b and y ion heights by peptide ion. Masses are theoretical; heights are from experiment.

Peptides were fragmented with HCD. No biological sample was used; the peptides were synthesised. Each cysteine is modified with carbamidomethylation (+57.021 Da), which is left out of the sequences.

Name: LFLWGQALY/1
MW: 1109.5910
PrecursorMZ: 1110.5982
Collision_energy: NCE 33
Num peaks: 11
182.081 40 y1
261.160 999 b2
295.165 88 y2
366.202 16 y3
374.244 310 b3
560.323 144 b4
617.345 118 b5
737.362 5 y6
745.403 57 b6
816.440 107 b7
929.524 26 b8

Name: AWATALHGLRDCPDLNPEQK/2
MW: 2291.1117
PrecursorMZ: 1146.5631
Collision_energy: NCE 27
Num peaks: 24
275.171 127 y2
501.267 999 y4
614.330 96 b6
615.310 215 y5
728.394 432 y6
751.389 82 b7
808.410 93 b8
839.902 256 y14++
896.433 305 b16++
896.444 305 y15++
940.473 118 y8
982.486 132 y17++
1009.481 388 b18++
1018.005 152 y18++
1073.510 356 b19++
1100.504 180 y9
1192.622 230 b11
1352.653 114 b12
1371.632 79 y11
1541.738 134 y13
1564.733 330 b14
1678.797 196 y14
1791.859 367 b16
1791.881 367 y15

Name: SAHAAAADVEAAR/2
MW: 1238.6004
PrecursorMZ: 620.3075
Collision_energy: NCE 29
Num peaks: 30
159.076 10 b2
175.119 47 y1
246.156 13 y2
296.135 723 b3
317.193 62 y3
367.172 462 b4
397.693 2 b9++
401.706 1 y8++
438.210 260 b5
446.236 28 y4
462.215 6 b10++
472.743 1 y10++
497.733 4 b11++
509.247 133 b6
533.252 1 b12++
541.273 999 y11++
545.304 132 y5
576.791 54 y12++
580.284 42 b7
660.331 69 y6
695.311 29 b8
731.368 146 y7
794.379 9 b9
802.405 220 y8
873.442 360 y9
923.422 11 b10
944.480 338 y10
994.459 4 b11
1065.496 4 b12
1081.538 11 y11

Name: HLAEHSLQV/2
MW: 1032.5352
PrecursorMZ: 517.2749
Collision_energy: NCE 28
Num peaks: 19
118.086 24 y1
246.145 230 y2
251.150 240 b2
294.648 79 b5++
322.187 19 b3
338.164 341 b6++
359.229 31 y3
394.706 231 b7++
446.261 14 y4
451.230 74 b4
458.735 999 b8++
583.320 37 y5
588.289 118 b5
675.321 172 b6
712.362 14 y6
783.400 186 y7
788.405 330 b7
896.484 105 y8
916.464 32 b8